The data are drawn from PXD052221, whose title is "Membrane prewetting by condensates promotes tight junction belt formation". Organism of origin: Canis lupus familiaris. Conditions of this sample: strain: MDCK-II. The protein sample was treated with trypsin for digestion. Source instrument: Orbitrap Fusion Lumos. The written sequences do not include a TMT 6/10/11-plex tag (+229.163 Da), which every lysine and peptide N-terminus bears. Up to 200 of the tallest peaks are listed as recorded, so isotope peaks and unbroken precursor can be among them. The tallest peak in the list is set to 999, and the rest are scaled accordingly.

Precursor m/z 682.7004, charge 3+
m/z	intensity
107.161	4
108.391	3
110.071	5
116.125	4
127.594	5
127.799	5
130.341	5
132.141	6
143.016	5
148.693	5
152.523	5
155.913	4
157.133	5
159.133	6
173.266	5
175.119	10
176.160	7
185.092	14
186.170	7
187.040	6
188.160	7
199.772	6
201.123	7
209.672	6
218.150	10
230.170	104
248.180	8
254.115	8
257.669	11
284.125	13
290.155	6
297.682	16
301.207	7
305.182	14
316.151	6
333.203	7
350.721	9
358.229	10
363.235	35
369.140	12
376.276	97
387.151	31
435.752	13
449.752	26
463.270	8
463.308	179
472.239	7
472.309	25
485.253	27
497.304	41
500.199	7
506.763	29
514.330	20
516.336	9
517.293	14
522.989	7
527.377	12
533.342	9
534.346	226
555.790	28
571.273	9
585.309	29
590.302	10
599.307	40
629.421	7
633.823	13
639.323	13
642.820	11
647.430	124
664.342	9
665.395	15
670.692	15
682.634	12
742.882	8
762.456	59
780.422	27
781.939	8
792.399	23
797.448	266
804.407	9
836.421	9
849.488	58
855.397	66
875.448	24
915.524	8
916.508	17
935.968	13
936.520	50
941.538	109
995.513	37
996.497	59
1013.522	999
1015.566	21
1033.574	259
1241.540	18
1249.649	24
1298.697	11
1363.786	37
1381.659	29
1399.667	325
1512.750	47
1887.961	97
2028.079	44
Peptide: QRPADTDPSSDLASK (confidence 99%)
Modifications: only the fixed ones | Matched intensity: 79% | Cleavages seen: 12 of 14 | From protein: Ribosome-binding protein 1 (RRBP1, Q28298) | Residues: 1228-1242 | Taxon: Canis lupus | Residues whose order the peaks leave open: P3-D5
Explained peaks:
- PS internal, 185.09
- tag ion, 230.17
- b(2)^2, 257.67
- PAD internal, 284.13
- b(3)-17^2, 297.68
- SDL internal, 316.15
- b(4)-17^2, 333.20
- b(1), 358.23
- y(1), 376.28
- DPSS internal, 387.15
- b(6)^2, 449.75
- y(2), 463.31
- b(2)-17, 497.30
- PADTD internal, 500.20
- b(2), 514.33
- y(3)-18, 516.34
- y(8)^2, 517.29
- y(3), 534.35
- b(8)^2, 555.79
- PSSDLA internal, 571.27
- b(9)-18^2, 590.30
- b(9)^2, 599.31
- y(4)-18, 629.42
- b(10)-18^2, 633.82
- b(10)^2, 642.82
- y(4), 647.43
- b(4)-17, 665.40
- y(5), 762.46
- b(5)-17, 780.42
- b(13)^2, 792.40
- b(5), 797.45
- y(14)-17^2, 836.42
- y(6), 849.49
- y(7), 936.52
- b(7)-18, 995.51
- b(7)-17, 996.50
- b(7), 1013.52
- y(8)-18, 1015.57
- y(8), 1033.57
- y(10), 1249.65
- b(11)-18, 1381.66
- b(11), 1399.67
- b(12), 1512.75